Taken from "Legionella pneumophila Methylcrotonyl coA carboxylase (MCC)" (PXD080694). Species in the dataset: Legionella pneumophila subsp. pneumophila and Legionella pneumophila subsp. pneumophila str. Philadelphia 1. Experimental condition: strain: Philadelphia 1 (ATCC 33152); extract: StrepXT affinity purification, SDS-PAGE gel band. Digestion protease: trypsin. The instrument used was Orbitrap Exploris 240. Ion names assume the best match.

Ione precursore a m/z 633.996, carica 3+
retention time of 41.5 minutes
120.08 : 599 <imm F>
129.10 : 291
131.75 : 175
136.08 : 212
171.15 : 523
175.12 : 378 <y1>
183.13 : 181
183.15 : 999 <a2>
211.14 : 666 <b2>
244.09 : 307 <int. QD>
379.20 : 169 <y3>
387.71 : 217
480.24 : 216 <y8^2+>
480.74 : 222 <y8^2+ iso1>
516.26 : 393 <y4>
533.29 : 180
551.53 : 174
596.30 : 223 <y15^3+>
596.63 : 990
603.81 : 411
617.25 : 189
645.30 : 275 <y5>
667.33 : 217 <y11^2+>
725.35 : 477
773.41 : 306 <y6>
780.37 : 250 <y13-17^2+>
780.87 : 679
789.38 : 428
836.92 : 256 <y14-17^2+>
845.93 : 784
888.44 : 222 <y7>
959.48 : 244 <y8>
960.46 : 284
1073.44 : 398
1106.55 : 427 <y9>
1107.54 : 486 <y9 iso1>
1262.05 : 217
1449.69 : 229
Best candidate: LPLQDQVFADKEHFGR
Posterior probability: 0.99
Mods: none | Chemical formula: C86H130N24O25 | Calculated mass: 1898.9639 Da | Share of listed intensity explained: 49% | Backbone bonds with an ion: 11 of 15 | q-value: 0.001 | Protein match: Propionyl CoA carboxylase beta subunit (lpg1827, Q5ZUH1) | Protein positions: 150-165 | Species: Legionella pneumophila | Neutral mass: 1898.966 Da | Specificity: one end was not made by the enzyme | Order taken from the database: L3-D5, Q6-V7, F14-G15